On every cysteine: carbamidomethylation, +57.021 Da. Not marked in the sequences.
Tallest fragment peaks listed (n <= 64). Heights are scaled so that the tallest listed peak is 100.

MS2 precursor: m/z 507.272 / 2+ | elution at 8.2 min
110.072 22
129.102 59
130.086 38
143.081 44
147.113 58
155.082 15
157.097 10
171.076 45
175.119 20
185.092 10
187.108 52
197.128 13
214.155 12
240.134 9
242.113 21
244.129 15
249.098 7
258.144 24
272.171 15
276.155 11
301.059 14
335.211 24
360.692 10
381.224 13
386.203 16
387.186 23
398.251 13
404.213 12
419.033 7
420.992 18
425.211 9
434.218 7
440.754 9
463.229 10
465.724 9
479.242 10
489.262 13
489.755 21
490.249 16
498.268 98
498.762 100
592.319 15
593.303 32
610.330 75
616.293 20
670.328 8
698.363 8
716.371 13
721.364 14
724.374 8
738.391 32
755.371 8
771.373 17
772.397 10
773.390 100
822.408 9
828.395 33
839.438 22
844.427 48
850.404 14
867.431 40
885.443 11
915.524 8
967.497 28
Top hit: QLRPDQEK
Confidence: secure, 99%
Matched intensity: 52% | Bond coverage: 5 of 7 | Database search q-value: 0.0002 | Observed mass: 1012.529 Da | Residues the ladder does not order: Q1-L2, P4-D5
Matched peaks: 147.11 is y1, 276.16 is y2, 404.21 is y3, 616.29 is y5, 772.40 is y6, 398.25 is b3, 610.33 is b5, 738.39 is b6, 867.43 is b7, 434.22 is b7^2, 129.10 is y1-18, 130.09 is y1-17, 258.14 is y2-18, 386.20 is y3-18, 387.19 is y3-17, 755.37 is y6-17, 381.22 is b3-17, 592.32 is b5-18, 593.30 is b5-17, 721.36 is b6-17, 360.69 is b6-18^2, 850.40 is b7-17, 425.21 is b7-18^2, 214.16 is a2, 839.44 is a7, 498.27 is prec-18^2, 498.76 is prec-17^2

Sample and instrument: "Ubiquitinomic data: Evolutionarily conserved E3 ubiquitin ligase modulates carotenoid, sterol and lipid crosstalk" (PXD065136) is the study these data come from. The sample is from Phaffia rhodozyma. Experimental condition: strain: CBS 6938; material: cells; time: 12 h culture; extract: K-ε-GG ubiquitin remnant peptide enrichment. The proteins had been digested by trypsin. Fragmentation by HCD; spectra measured on Q Exactive HF-X.